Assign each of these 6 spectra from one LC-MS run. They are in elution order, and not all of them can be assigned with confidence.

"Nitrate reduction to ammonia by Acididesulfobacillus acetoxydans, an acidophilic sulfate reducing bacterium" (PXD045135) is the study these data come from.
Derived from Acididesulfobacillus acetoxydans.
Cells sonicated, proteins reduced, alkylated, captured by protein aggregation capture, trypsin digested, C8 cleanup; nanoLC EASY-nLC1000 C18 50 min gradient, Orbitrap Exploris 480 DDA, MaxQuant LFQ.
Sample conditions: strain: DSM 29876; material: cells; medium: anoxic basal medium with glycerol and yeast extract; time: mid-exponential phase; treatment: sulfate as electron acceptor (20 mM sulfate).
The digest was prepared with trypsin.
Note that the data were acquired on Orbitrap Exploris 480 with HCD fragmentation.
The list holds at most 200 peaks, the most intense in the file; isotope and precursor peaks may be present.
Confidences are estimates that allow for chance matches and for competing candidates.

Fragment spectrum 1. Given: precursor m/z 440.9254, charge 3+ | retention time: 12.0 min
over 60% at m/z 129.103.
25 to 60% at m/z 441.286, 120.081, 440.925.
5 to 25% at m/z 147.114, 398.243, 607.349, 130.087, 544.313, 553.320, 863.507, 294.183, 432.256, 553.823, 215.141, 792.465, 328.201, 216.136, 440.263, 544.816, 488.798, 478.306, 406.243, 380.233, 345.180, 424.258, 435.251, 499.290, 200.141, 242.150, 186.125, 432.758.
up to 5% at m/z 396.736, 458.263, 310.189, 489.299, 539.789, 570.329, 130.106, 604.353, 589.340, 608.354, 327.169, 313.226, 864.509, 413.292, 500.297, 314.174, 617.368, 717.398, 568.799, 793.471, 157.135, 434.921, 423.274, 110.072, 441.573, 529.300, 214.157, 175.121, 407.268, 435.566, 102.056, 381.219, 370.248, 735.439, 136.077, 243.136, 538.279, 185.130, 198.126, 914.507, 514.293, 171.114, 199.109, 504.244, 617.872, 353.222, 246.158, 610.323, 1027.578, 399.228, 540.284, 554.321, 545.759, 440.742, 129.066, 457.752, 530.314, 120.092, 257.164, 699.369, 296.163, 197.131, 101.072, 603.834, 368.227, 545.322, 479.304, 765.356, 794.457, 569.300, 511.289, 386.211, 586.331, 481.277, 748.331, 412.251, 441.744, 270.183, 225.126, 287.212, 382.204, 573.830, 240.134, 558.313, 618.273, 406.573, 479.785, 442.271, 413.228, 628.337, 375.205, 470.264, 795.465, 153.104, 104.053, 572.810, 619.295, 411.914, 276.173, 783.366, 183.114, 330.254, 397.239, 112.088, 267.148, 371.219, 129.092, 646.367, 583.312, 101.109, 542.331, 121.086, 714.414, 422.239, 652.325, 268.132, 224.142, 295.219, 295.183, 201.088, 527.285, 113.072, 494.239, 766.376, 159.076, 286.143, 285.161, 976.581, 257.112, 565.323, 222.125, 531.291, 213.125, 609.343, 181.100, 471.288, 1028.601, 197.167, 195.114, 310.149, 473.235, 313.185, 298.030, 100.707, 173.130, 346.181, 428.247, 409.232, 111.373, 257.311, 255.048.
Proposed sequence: SKELAGKEALFK (almost certain)
Mods: none
Matched intensity: 61%
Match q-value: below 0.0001
Taxon: Acididesulfobacillus acetoxydans
Ion assignments: 129.103 y1-H2O, 120.081 immonium F, 440.925 p(3+), 147.114 y1, 607.349 y5, 130.087 y1-NH3, 544.313 y10-H2O(2+), 553.320 y10(2+), 863.507 y8, 294.183 y2, 432.256 y8(2+), 553.823 y10(2+)+i, 215.141 int. EL-CO, 792.465 y7, 216.136 b2, 544.816 y10-H2O(2+)+i, 488.798 y9(2+), 478.306 y4, 345.180 b3, 435.251 p-NH3(3+), 242.150 int. LAG, 186.125 int. GK, 432.758 y8(2+)+i, 396.736 y7(2+), 458.263 b4, 489.299 y9(2+)+i, 130.106 y1-H2O+i, 589.340 y5-H2O, 608.354 y5+i, 327.169 b3-H2O, 864.509 y8+i, 314.174 int. ELA, 617.368 y11(2+), 793.471 y7+i, 157.135 int. LA-CO, 434.921 p-H2O(3+), 529.300 b5, 407.268 y3, 102.056 immonium E, 370.248 int. LAGK, 735.439 y6, 243.136 int. EL, 185.130 int. LA, 198.126 b2-H2O, 914.507 b9, 514.293 b10(2+), 199.109 b2-NH3, 617.872 y11(2+)+i, 1027.578 b10, 554.321 y10(2+)+2i, 129.066 int. AG, 457.752 b9(2+), 257.164 int. AGK, 296.163 int. ELA-H2O, 101.072 int. AG-CO, 368.227 y6(2+), 545.322 y10-H2O(2+)+2i, 511.289 b5-H2O, 412.251 y11(3+)+i, 225.126 int. EL-H2O, 442.271 int. KELA, 413.228 b8-H2O(2+), 411.914 y11(3+), 276.173 y2-H2O, 397.239 y7(2+)+i, 101.109 immonium K, 121.086 immonium F+i, 714.414 b7, 422.239 b8(2+), 201.088 int. EA, 976.581 y9, 346.181 b3+i

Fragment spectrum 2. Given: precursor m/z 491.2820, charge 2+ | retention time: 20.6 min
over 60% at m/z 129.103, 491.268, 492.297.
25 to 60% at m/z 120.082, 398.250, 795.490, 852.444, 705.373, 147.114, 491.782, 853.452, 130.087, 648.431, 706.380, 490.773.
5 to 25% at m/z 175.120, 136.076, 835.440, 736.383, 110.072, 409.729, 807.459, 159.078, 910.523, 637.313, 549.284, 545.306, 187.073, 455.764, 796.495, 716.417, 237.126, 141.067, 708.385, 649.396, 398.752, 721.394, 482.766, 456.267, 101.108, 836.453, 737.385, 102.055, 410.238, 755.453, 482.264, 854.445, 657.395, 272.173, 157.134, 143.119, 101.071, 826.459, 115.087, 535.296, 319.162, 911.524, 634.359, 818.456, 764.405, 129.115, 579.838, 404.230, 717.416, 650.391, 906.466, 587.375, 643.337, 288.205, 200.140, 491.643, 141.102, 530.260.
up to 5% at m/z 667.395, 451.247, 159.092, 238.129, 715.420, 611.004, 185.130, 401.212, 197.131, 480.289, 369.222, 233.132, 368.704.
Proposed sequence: ADFFRVVK (almost certain)
Mods: none
Matched intensity: 39%
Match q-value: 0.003
Taxon: Acididesulfobacillus acetoxydans
Ion assignments: 129.103 y1-H2O, 120.082 immonium F, 398.250 y6(2+), 795.490 y6, 147.114 y1, 130.087 y1-NH3, 648.431 y5, 736.383 b6, 159.078 a2, 910.523 y7, 637.313 b5, 187.073 b2, 455.764 y7(2+), 796.495 y6+i, 708.385 a6, 398.752 y6(2+)+i, 482.766 p-NH3(2+), 456.267 y7(2+)+i, 101.108 immonium K, 737.385 b6+i, 319.162 b5(2+), 911.524 y7+i, 129.115 immonium R, 451.247 int. FFR

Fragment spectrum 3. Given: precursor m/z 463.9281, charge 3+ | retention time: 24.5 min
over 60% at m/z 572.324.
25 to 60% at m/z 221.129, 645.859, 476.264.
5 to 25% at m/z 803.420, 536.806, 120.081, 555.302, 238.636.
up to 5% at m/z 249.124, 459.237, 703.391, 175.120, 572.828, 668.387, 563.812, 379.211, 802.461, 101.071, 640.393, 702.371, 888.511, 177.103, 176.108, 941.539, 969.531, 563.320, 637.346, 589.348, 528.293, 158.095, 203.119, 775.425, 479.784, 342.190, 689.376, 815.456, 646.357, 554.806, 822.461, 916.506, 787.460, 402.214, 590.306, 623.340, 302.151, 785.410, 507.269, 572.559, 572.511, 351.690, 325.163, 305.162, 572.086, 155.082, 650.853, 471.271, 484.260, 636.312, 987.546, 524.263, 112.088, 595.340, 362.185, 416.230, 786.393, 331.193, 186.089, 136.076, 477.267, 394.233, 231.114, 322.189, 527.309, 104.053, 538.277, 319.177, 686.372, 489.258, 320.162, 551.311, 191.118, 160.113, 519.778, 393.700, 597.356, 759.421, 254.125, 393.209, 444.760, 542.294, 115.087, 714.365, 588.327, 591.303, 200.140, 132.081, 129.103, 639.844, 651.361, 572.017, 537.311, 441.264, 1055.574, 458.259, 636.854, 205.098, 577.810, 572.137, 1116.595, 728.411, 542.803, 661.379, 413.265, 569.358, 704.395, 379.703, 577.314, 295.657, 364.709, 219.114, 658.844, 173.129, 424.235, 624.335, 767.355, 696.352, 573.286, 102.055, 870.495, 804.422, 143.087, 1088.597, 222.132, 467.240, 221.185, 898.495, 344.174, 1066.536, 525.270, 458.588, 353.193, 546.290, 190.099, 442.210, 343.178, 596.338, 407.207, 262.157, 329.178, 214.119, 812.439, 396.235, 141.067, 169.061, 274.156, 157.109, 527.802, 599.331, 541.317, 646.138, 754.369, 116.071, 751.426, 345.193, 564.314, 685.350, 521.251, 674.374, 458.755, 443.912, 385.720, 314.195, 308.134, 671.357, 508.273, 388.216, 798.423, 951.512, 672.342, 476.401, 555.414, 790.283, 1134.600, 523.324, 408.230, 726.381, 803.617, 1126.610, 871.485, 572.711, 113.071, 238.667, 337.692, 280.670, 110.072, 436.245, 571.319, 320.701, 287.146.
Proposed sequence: IFSPGTVTAEIVR (about even)
Ion assignments: 803.420 b8, 120.081 immonium F, 175.120 y1, 702.371 b7, 888.511 y8, 158.095 y1-NH3, 787.460 y7, 785.410 b8-H2O, 484.260 b5-H2O, 112.088 immonium R-NH3, 394.233 y7(2+), 444.760 y8(2+), 458.259 p-NH3(3+), 1116.595 b11, 102.055 immonium E, 870.495 y8-H2O, 804.422 b8+i, 1088.597 a11, 157.109 y1-H2O, 385.720 y7-NH3(2+), 871.485 y8-NH3, 436.245 y8-NH3(2+)
Looks chimeric with: TFANRVNIPGFR (3+), giving 249.124 b2, 320.162 b3, 322.189 y2, 379.211 y3, 476.264 y4, 589.348 y5, 590.306 b5, 689.376 b6, 703.391 y6, 802.461 y7, 916.506 b8

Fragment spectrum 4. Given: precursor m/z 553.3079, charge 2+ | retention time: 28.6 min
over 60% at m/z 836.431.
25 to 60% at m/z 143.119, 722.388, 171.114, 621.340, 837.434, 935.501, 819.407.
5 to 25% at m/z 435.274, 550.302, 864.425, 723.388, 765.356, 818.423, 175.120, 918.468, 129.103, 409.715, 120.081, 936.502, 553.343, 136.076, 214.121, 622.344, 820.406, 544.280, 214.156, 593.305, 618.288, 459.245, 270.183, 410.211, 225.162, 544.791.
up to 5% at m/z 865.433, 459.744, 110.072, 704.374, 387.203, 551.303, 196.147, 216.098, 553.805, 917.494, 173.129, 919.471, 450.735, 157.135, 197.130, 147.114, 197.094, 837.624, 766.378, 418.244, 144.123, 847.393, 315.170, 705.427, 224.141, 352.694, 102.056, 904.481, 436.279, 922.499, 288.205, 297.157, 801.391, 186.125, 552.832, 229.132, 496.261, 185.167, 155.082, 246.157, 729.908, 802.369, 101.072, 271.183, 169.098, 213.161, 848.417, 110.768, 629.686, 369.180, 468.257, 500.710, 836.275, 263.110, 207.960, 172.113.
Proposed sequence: GLVNTADFLR (almost certain)
Mods: none
Matched intensity: 74%
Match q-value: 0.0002
Taxon: Acididesulfobacillus acetoxydans
Ion assignments: 836.431 y7, 143.119 a2, 722.388 y6, 171.114 b2, 621.340 y5, 837.434 y7+i, 935.501 y8, 819.407 y7-NH3, 435.274 y3, 550.302 y4, 723.388 y6+i, 818.423 y7-H2O, 175.120 y1, 918.468 y8-NH3, 409.715 y7-H2O(2+), 120.081 immonium F, 936.502 y8+i, 214.121 int. VN, 622.344 y5+i, 820.406 y7-NH3+i, 459.245 y8-H2O(2+), 270.183 b3, 544.791 p-NH3(2+), 459.744 y8-H2O(2+)+i, 704.374 y6-H2O, 551.303 y4+i, 216.098 int. NT, 917.494 y8-H2O, 919.471 y8-NH3+i, 418.244 y3-NH3, 144.123 a2+i, 315.170 int. VNT, 352.694 y6-H2O(2+), 436.279 y3+i, 288.205 y2, 297.157 int. VNT-H2O, 186.125 int. VN-CO, 185.167 int. LV-CO, 271.183 b3+i, 213.161 int. LV, 468.257 y8(2+)

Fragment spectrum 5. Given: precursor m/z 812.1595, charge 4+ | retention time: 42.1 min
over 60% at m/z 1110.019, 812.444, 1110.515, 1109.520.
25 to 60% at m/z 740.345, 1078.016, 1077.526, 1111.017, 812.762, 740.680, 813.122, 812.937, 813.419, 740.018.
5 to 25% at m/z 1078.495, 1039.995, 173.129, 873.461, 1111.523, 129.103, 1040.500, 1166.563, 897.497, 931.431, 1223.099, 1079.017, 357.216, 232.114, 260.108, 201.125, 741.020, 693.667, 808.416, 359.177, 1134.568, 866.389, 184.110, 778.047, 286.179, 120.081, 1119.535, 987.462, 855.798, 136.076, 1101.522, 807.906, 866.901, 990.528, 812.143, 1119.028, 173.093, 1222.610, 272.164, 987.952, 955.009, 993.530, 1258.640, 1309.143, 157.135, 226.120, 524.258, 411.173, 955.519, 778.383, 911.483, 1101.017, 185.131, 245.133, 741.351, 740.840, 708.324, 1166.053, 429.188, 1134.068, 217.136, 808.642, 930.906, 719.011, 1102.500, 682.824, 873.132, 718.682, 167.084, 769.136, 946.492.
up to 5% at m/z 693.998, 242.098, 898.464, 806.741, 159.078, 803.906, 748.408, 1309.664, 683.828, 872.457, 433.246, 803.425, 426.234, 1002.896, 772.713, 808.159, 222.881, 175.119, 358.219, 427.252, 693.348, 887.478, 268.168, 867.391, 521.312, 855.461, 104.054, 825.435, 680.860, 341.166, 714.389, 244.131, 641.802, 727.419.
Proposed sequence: QMVSIATALIPFLEHDDANRALMGSNM[+15.9949]QR (about even); or QMVSIATALIPFLEHDDANRALM[+15.9949]GSNMQR (less likely)
Taxon: Acididesulfobacillus acetoxydans
Ion assignments (first sequence): 1110.019 y19(2+)+i, 1110.515 y19(2+)+2i, 1109.520 y19(2+), 740.345 y13(2+), 1111.017 y19(2+)+3i, 740.018 y19(3+), 1166.563 y20(2+)+i, 897.497 b9-H2O, 357.216 int. IATA, 232.114 a2, 260.108 b2, 808.416 p-NH3(4+)+2i, 359.177 b3, 866.389 y15(2+), 286.179 int. IAT, 120.081 immonium F, 987.462 y17(2+), 1101.522 y19-NH3(2+)+i, 807.906 p-NH3(4+), 1222.610 y21(2+), 272.164 int. SIA, 226.120 int. ATA-H2O, 411.173 y7-H2O(2+), 1101.017 y19-NH3(2+), 740.840 y13(2+)+i, 708.324 y6, 1166.053 y20(2+), 429.188 b4-NH3, 930.906 y16(2+), 682.824 y12(2+), 242.098 b2-H2O, 898.464 b9-NH3, 808.159 p-NH3(4+)+i, 175.119 y1, 358.219 int. IATA+i, 268.168 int. IAT-H2O, 104.054 immonium M, 341.166 b3-H2O, 244.131 int. ATA

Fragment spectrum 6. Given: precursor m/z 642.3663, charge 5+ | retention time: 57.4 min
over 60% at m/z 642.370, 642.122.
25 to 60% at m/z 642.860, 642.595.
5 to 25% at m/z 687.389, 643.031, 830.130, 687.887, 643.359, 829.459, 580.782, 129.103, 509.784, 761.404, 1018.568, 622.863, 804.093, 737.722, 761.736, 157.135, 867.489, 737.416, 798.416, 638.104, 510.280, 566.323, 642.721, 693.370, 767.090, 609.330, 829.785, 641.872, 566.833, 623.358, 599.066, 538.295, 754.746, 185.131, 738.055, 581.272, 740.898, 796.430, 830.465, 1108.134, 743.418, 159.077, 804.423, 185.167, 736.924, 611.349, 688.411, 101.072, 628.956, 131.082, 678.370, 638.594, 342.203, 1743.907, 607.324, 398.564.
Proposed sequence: LAPNNVLTSALKNVNDAVELISQDVKEGKK (highly likely)
Mods: none
Matched intensity: 23%
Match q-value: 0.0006
Taxon: Acididesulfobacillus acetoxydans
Ion assignments: 687.389 y12(2+), 687.887 y12(2+)+i, 829.459 y23(3+), 129.103 y1-H2O, 509.784 y9(2+), 1018.568 y9, 622.863 y11(2+), 157.135 a2, 510.280 b5, 566.323 y10(2+), 609.330 b6, 185.131 b2, 736.924 y13(2+), 101.072 immonium Q, 678.370 y12-H2O(2+), 342.203 int. VEL